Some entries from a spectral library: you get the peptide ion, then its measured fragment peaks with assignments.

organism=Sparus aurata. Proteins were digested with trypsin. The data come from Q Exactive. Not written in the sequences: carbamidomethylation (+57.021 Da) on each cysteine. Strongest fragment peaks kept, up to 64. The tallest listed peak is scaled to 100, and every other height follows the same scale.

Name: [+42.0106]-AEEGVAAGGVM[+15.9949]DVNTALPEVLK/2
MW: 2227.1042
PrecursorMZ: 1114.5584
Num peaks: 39
168.02 10
196.44 12
199.11 12 int(PE-CO)
211.14 10 int(LP)
227.10 17 int(PE)
238.12 9
243.10 18 b2
259.09 16 int(EE)
260.20 13 y2
270.87 10
282.87 12
316.11 20 int(EEG)
337.59 10
351.50 10
356.30 13
372.14 29 b3
382.75 11
389.30 10
428.16 11
429.16 100 b4
510.22 10 b5-H2O
528.23 55 b5
540.44 10
581.26 12 b6-H2O
585.36 80 y5
597.99 11
599.27 42 b6
613.93 11
643.26 13
698.44 18 y6
769.48 14 y7
803.95 11
922.40 14
1501.79 13 y14
1558.81 17 y15
1559.82 36
1629.85 18 y16
1821.82 14
1873.92 14
How sure: very strong

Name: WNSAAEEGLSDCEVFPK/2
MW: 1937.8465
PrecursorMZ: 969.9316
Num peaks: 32
143.01 22
144.32 24
159.09 100 immonium W
215.69 24
220.64 22
244.16 76 y2
259.76 26
280.38 28
282.88 38
283.87 22
284.10 42 b2-NH3
301.13 55 b2
333.51 22
370.15 32 b3-H2O
371.13 29 b3-NH3
391.23 62 y3
414.18 33
449.88 30
485.21 28
496.56 28
705.29 31
779.37 41 y6
785.76 29
868.55 31
891.63 29
901.85 34
981.43 37 y8
1151.53 53 y10
1280.58 34 y11
1409.61 36 y12
1480.66 41 y13
1768.05 39
How sure: very strong

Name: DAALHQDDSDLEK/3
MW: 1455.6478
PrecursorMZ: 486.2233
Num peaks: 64
101.07 4 immonium Q
102.06 17 immonium E
110.07 51 immonium H
114.06 5
115.09 5
120.08 6
129.10 53 y1-H2O
130.09 33 y1-NH3
136.08 28
141.07 19
142.05 4
147.11 47 y1
155.09 4
157.13 15
159.08 100 a2
166.06 8
171.15 9
173.13 5
175.12 5
186.09 5
187.07 38 b2
199.14 6
201.12 6
226.15 5
234.12 6
240.13 7
248.16 6
251.15 14 int(LH)
258.14 18 y2-H2O
266.12 7 int(HQ)
276.16 12 y2
304.18 7
310.18 15
322.19 16 int(ALH)
349.21 5
385.22 5
389.24 15 y3
434.25 5
448.28 6
496.18 4 int(HQDD)
526.22 6
543.74 26 y9++
544.24 28 y9++ 13C
573.80 5
591.30 7 y5
600.27 5 y10++
600.78 5 y10++ 13C
635.80 10 y11++
636.30 14 y11++ 13C
638.33 12
663.31 28
694.87 4
698.23 6
702.38 6
706.33 6 y6
724.36 5
774.45 6
811.32 9
821.35 11 y7
882.35 8
931.40 6 y8-H2O
932.39 16 y8-NH3
940.36 6
949.41 14 y8
How sure: very strong